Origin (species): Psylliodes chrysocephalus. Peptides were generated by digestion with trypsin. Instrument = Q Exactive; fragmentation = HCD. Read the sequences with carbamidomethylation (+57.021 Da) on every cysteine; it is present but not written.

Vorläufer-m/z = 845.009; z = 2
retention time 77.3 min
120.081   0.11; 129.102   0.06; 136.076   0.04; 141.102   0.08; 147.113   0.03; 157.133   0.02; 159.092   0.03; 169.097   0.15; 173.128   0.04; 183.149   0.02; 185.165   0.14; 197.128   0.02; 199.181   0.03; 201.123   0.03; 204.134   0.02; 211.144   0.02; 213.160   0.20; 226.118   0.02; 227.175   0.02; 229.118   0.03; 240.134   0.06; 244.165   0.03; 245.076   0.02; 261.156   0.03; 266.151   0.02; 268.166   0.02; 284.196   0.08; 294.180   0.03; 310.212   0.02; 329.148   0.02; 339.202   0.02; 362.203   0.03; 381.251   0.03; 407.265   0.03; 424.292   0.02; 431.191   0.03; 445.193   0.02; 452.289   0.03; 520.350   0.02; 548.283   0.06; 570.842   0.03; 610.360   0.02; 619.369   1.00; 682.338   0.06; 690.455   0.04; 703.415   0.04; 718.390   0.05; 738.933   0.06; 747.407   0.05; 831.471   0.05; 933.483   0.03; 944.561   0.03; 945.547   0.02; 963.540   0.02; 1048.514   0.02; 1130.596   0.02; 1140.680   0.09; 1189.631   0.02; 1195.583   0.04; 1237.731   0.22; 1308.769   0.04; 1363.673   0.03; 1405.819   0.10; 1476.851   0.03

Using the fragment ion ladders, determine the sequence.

At charge 2+, a precursor m/z of 845.009 gives a neutral mass of 1688.003 Da.

In the y series, reading runs from the C-terminus and begins at water plus a proton (19.018):
y1 147.113: +128.095 = K
y2 261.156: +114.043 = N
y3 362.203: +101.047 = T
y4 548.283: +186.080 = W
y6 718.390: +170.107 = tentatively A + V, or G + L/I, order unknown
y7 831.471: +113.081 = L/I
y8 944.561: +113.090 = L/I
y10 1140.680: +196.119 = tentatively P + V, order unknown
y11 1237.731: +97.051 = P
y12 1308.769: +71.038 = A
y13 1405.819: +97.050 = P
y14 1476.851: +71.032 = A
Subtracting the last y ion from MH+: 212.16 = tentatively L/I + V, order unknown

From a start of one proton (1.007), the b ions read from the N-terminal end:
b2 213.160: +212.153 = tentatively L/I + V, order unknown
b3 284.196: +71.036 = A
b4 381.251: +97.055 = P
b5 452.289: +71.038 = A

The steps fix [212.153 Da]APAP[196.119 Da]LL[170.107 Da]WTNK, where a mass stands for residues that they leave open. Leu and Ile weigh the same, so both are written L.

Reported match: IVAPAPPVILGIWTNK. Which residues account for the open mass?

212.153 = IV (calculated 212.152)
196.119 = PV (calculated 196.121)
170.107 = GI (calculated 170.106)
Total: 1688.003 Da calculated, 1688.003 Da from the precursor.

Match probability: 99%
Labelled peaks:
ion	m/z
y1-H2O	129.102
internal AP-CO	141.102
y1	147.113
imm(W)	159.092
internal AP	169.097
a2	185.165
internal PV	197.128
internal IL-CO	199.181
b2	213.160
internal IL	227.175
internal APA	240.134
y2	261.156
internal PAP	266.151
internal VAP	268.166
b3	284.196
internal PPV	294.180
internal PVI	310.212
internal VAPA	339.202
y3	362.203
b4	381.251
internal PPVI	407.265
a5	424.292
b5	452.289
internal PPVIL	520.350
y4	548.283
y10++	570.842
y11-H2O++	610.360
y11++	619.369
y13++	703.415
y6	718.390
y14++	738.933
y7	831.471
y8	944.561
y10	1140.680
y11	1237.731
y12	1308.769
y13	1405.819
y14	1476.851
Apparently also in the isolation window: LDVPAFDWPTASFPK, 2+, precursor 845.93. Ions: b2 229.118, y2 244.165, y7 747.407, y8 933.483, y9 1048.514, y10 1195.583, y12 1363.673